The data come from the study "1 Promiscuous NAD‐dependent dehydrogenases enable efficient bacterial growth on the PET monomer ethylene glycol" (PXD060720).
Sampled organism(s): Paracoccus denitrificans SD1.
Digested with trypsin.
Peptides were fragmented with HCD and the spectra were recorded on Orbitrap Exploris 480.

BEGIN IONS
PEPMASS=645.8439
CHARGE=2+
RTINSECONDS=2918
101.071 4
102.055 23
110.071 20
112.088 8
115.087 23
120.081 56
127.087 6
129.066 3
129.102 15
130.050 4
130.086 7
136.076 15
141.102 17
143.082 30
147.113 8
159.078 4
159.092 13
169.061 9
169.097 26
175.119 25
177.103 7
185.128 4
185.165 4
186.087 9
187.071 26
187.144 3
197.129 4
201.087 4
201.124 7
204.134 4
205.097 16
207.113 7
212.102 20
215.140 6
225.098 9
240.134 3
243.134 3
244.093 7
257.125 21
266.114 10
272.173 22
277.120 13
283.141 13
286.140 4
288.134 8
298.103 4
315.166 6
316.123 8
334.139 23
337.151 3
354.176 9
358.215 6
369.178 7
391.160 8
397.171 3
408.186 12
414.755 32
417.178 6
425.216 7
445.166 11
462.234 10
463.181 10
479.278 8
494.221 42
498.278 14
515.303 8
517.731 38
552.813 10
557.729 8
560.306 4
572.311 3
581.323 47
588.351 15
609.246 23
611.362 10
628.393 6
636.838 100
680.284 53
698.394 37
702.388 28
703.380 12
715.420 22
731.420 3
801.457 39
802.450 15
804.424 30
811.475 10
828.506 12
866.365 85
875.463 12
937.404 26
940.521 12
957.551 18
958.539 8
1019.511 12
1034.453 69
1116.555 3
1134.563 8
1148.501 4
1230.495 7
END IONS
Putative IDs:
1. EGFELSISRPR - confident, 99%
Modifications: none; Monoisotopic mass: 1289.6728 Da; Mass error: +0.3 ppm; Explained intensity: 37%; Backbone bonds with an ion: 9 of 10; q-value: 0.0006; From protein: Large ribosomal subunit assembly factor BipA (bipA, A1B997); Location: 377-387; Neutral mass: 1289.673 Da; Residues the ladder does not order: S8-R9
Annotation:
ion	m/z
precursor-H2O++	636.838
Imm-F	120.081
y(10)++	581.323
y(6)-NH3	698.394
y(7)++	414.755
b(2)	187.071
y(1)	175.119
a(1)	102.055
b(3)	334.139
y(6)	715.420
y(2)	272.173
y(8)	957.551
y(4)-NH3	498.278
b(9)	1019.511
y(7)	828.506
y(8)-NH3	940.521
b(4)-H2O	445.166
y(7)-NH3	811.475
y(5)-NH3	611.362
b(4)	463.181
y(9)++	552.813
b(2)-H2O	169.061
y(8)++	479.278
y(4)	515.303
Imm-R-NH3	112.088
y(5)	628.393
y(6)++	358.215
a(2)	159.078
b(10)	1116.555
y(10)-H2O++	572.311